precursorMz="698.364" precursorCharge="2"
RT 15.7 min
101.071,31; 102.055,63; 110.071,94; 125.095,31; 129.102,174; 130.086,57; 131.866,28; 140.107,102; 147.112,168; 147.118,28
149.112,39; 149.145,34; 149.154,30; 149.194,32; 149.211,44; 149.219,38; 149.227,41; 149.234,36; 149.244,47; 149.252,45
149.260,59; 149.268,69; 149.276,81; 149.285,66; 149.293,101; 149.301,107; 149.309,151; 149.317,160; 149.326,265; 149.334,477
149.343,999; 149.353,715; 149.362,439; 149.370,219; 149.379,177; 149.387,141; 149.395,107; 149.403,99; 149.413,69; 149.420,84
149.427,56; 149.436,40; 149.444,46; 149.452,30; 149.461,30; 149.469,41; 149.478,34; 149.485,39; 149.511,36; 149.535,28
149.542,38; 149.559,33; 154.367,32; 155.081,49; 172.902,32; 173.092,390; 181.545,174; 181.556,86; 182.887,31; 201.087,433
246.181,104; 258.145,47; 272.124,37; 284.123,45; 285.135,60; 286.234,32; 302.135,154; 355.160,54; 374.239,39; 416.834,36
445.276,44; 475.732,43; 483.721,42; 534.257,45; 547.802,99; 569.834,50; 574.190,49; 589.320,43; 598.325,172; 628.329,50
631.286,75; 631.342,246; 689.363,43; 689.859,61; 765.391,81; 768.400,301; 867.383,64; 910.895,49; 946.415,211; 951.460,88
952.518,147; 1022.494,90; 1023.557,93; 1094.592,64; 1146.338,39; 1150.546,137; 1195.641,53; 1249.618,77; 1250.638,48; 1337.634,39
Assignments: 147.11 (y1); 246.18 (y2); 374.24 (y3); 445.28 (y4); 631.34 (y6); 768.40 (y7); 952.52 (y8); 1023.56 (y9); 1094.59 (y10); 547.80 (y10(2+)); 1195.64 (y11); 598.33 (y11(2+)); 201.09 (b2); 302.14 (b3); 628.33 (b6); 765.39 (b7); 951.46 (b9); 1022.49 (b10); 1150.55 (b11); 1249.62 (b12); 129.10 (y1-H2O); 130.09 (y1-NH3); 589.32 (y11-H2O(2+)); 284.12 (b3-H2O); 355.16 (b4-H2O); 173.09 (a2); 689.36 (p-H2O(2+)); 101.07 (imm Q); 102.06 (imm E); 110.07 (imm H); 689.86 (p-H2O(2+) iso1)
First choice: AETAAK(+56.03)HGEAQVK 90%
PTMs: propionylation on K6; Formula: C59H98N18O21; Calculated monoisotopic mass: 1394.7154 Da; Share of listed intensity explained: 35%; Bond coverage: 10 of 12; Measured neutral mass: 1394.713 Da

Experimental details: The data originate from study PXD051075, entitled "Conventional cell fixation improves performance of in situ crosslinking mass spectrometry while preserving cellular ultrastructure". The study's record names Escherichia coli and Homo sapiens. Recorded for this sample: strain: A549; material: cells; treatment: no fixation; dose: 1 mM labeling reagent; time: 30 min labeling; medium: Ham's F-12K with 10% FBS. Digestion of the proteins employed trypsin. Spectra from Orbitrap Eclipse, fragmentation method HCD.